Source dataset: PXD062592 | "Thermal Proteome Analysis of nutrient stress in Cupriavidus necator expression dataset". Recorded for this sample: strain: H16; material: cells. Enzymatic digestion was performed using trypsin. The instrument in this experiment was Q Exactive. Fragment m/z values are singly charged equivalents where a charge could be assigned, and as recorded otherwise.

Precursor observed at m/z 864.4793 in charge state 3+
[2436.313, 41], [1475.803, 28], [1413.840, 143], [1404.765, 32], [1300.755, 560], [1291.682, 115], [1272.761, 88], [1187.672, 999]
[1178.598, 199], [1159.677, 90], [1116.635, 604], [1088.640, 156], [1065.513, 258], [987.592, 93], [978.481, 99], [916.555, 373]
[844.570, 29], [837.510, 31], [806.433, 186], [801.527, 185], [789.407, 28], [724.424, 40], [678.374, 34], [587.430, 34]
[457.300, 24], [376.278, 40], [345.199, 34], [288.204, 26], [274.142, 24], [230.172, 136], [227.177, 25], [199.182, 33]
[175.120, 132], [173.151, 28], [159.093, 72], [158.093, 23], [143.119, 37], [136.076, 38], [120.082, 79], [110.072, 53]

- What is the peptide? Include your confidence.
  1. (tmt)-K(tmt)VDDAEALLLSGDQGWFLR (prob. 0.99)

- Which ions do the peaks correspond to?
  120.082: immonium F, 158.093: y1-NH3, 159.093: immonium W, 175.120: y1, 199.182: LL-CO internal, 227.177: LL internal, 230.172: cleaved tag, 288.204: y2, 587.430: b1, 678.374: y5, 789.407: y6-NH3, 801.527: b3, 806.433: y6, 916.555: b4, 978.481: y8, 987.592: b5, 1065.513: y9, 1088.640: a6, 1116.635: b6, 1159.677: a7, 1178.598: y10, 1187.672: b7, 1272.761: a8, 1291.682: y11, 1300.755: b8, 1404.765: y12, 1413.840: b9, 1475.803: y13

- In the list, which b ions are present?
  b1, b3, b4, b5, b6, b7, b8 and b9.

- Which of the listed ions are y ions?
  y1, y2, y5, y6, y8, y9, y10, y11, y12 and y13.

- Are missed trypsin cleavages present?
  1, namely after K1.

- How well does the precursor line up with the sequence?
  Error in ppm: 0.0 (calculated m/z 864.4793).